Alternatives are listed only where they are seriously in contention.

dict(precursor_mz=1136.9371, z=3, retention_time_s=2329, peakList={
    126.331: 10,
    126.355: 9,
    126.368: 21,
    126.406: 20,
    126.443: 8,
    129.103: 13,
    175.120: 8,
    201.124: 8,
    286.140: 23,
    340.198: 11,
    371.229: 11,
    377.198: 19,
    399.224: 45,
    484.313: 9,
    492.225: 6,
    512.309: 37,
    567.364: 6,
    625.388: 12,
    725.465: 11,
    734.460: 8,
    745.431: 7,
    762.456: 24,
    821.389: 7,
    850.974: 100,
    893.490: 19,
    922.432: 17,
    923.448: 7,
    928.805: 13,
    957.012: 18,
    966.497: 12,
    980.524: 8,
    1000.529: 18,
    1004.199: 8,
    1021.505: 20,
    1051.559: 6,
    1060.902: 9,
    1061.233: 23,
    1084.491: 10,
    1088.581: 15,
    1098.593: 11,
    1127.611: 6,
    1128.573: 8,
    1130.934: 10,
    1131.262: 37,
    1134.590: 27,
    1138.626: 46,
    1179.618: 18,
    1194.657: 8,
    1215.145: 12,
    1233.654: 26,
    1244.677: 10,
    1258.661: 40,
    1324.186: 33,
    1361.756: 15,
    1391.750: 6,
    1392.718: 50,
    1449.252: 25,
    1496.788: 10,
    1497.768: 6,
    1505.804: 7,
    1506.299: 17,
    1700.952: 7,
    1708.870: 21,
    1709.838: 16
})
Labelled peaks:
* 175.12 = y1+
* 201.12 = a2+
* 286.14 = b3+
* 340.20 = internal-PNK
* 371.23 = a4+
* 377.20 = y3+
* 399.22 = b4+
* 484.31 = a5+
* 492.23 = y4+
* 512.31 = b5+
* 567.36 = internal-PNKKV
* 625.39 = b6+
* 734.46 = a7+
* 745.43 = y13++
* 762.46 = b7+
* 821.39 = y7+
* 850.97 = y15++
* 893.49 = b8+
* 922.43 = y8+
* 957.01 = y17++
* 980.52 = b9+
* 1000.53 = y18++
* 1021.51 = y9+
* 1051.56 = b10+
* 1060.90 = y30+++
* 1061.23 = y30+++ M+1
* 1088.58 = b21++
* 1098.59 = y31+++
* 1130.93 = prec-H2O+++
* 1131.26 = prec-NH3+++
* 1134.59 = y10+
* 1179.62 = y22++
* 1194.66 = b23++
* 1215.15 = y23++
* 1233.65 = y11+
* 1258.66 = y24++
* 1324.19 = y25++
* 1361.76 = y12+
* 1391.75 = b14-H2O+
* 1392.72 = y26++
* 1449.25 = y27++
* 1496.79 = b15+
* 1505.80 = y28++
* 1506.30 = y28++ M+1
* 1700.95 = y15+
* 1708.87 = b17+
Top hit: DIGLIIHMSAGTSISPDPNKKVIVTTVEDAMR
Confidence in the match: about even
Other possibilities: DIGLIIHMSAGTSLSPDPNKKVIVTTVEDAMR - about even
I/L variants: identical fragment masses.

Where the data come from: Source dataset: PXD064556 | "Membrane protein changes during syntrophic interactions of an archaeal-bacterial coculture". The study's record names Nitratidesulfovibrio vulgaris str. Hildenborough and Methanococcus maripaludis S2. The sample: treatment: monoculture; material: whole cells; medium: CCMA medium, anaerobic, 37 °C; time: stationary phase. Digest: trypsin. Measured on Orbitrap Exploris 480 (HCD).